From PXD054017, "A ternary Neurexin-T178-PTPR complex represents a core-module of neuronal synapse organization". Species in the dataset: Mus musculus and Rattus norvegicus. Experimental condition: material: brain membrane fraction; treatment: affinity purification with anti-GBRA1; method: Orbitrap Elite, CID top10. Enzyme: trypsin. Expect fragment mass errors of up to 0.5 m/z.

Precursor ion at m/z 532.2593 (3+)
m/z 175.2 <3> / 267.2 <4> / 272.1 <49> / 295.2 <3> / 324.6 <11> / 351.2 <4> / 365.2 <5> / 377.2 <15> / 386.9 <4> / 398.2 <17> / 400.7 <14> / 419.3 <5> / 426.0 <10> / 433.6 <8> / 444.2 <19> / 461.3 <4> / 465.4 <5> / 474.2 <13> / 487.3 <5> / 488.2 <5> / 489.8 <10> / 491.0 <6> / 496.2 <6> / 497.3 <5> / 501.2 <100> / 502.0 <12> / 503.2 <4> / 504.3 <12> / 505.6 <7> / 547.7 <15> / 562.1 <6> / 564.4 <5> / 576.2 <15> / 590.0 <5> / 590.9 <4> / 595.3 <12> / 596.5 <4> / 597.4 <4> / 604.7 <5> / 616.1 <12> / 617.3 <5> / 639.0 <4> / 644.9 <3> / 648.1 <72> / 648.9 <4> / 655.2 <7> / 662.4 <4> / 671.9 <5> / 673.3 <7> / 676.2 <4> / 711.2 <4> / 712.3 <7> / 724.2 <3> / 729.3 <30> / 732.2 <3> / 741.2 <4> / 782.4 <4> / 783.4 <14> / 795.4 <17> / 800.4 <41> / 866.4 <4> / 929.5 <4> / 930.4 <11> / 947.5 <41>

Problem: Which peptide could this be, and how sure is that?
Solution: WVSENIAFFGGDPR
Conf.: very high

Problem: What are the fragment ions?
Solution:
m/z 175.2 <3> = y(1) / 267.2 <4> = unknown / 272.1 <49> = y(2) / 295.2 <3> = unknown / 324.6 <11> = y(6)^2 / 351.2 <4> = unknown / 365.2 <5> = unknown / 377.2 <15> = unknown / 386.9 <4> = unknown / 398.2 <17> = y(7)^2 / 400.7 <14> = b(7)^2 / 419.3 <5> = unknown / 426.0 <10> = unknown / 433.6 <8> = unknown / 444.2 <19> = y(4) / 461.3 <4> = unknown / 465.4 <5> = unknown / 474.2 <13> = b(8)^2 or a(4) / 487.3 <5> = unknown / 488.2 <5> = unknown / 489.8 <10> = unknown / 491.0 <6> = unknown / 496.2 <6> = unknown / 497.3 <5> = unknown / 501.2 <100> = y(5) / 502.0 <12> = unknown / 503.2 <4> = unknown / 504.3 <12> = unknown / 505.6 <7> = unknown / 547.7 <15> = b(9)^2 or y(10)^2 / 562.1 <6> = unknown / 564.4 <5> = unknown / 576.2 <15> = b(10)^2 / 590.0 <5> = unknown / 590.9 <4> = unknown / 595.3 <12> = unknown / 596.5 <4> = unknown / 597.4 <4> = unknown / 604.7 <5> = unknown / 616.1 <12> = b(5) / 617.3 <5> = b(5) isotope / 639.0 <4> = unknown / 644.9 <3> = unknown / 648.1 <72> = y(6) / 648.9 <4> = unknown / 655.2 <7> = y(12)^2 / 662.4 <4> = b(12)^2 / 671.9 <5> = unknown / 673.3 <7> = unknown / 676.2 <4> = unknown / 711.2 <4> = unknown / 712.3 <7> = b(6)-NH3 / 724.2 <3> = unknown / 729.3 <30> = b(6) / 732.2 <3> = unknown / 741.2 <4> = unknown / 782.4 <4> = unknown / 783.4 <14> = unknown / 795.4 <17> = y(7) / 800.4 <41> = b(7) / 866.4 <4> = y(8) / 929.5 <4> = unknown / 930.4 <11> = b(8)-NH3 / 947.5 <41> = b(8)